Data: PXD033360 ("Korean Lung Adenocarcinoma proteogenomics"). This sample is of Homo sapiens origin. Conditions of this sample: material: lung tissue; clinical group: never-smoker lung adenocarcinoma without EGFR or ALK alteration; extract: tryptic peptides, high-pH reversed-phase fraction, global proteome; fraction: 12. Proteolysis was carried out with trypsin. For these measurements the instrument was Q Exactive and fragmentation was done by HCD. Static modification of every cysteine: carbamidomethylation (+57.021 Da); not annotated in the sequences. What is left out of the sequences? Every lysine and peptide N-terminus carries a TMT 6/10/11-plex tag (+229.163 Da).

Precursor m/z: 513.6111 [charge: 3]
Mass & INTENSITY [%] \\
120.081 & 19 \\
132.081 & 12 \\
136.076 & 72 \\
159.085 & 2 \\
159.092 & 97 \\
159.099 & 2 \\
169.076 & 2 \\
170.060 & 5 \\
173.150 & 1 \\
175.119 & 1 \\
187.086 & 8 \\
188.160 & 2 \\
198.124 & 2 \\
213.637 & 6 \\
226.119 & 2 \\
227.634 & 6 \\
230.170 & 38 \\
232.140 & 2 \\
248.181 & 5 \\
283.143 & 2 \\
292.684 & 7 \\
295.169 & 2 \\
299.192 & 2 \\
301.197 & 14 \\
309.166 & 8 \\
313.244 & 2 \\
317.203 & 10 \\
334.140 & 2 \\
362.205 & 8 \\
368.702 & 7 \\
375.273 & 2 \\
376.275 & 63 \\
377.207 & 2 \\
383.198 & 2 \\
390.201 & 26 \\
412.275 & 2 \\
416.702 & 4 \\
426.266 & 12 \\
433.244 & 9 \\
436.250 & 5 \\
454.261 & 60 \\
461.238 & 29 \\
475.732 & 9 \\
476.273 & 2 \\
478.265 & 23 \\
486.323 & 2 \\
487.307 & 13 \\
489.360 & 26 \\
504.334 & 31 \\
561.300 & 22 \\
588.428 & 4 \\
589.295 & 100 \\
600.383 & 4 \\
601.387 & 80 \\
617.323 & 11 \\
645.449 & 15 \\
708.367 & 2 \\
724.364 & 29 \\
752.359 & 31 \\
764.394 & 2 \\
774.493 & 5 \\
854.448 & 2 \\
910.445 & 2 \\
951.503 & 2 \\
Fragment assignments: {"376.28": "y1", "504.33": "y2", "601.39": "y3", "301.20": "y3(2+)", "390.20": "b1", "461.24": "b2", "589.30": "b3", "752.36": "b4", "486.32": "y2-H2O", "487.31": "y2-NH3", "292.68": "y3-NH3(2+)", "362.21": "a1", "433.24": "a2", "561.30": "a3", "724.36": "a4", "198.12": "PQ-CO internal", "226.12": "PQ internal", "136.08": "imm Y", "159.09": "imm W", "230.17": "cleaved tag"}
Putative peptide: CAQYWPQK
Match confidence: 99%
PTMs: only the fixed ones; Molecular formula: C65[13C]8H109N15[15N]2O17S; Monoisotopic mass: 1537.8117 Da; Error: -0.2 ppm; Intensity explained: 69%; Bonds covered: 7 of 7; Observed mass: 1537.811 Da; Residues the ladder does not order: none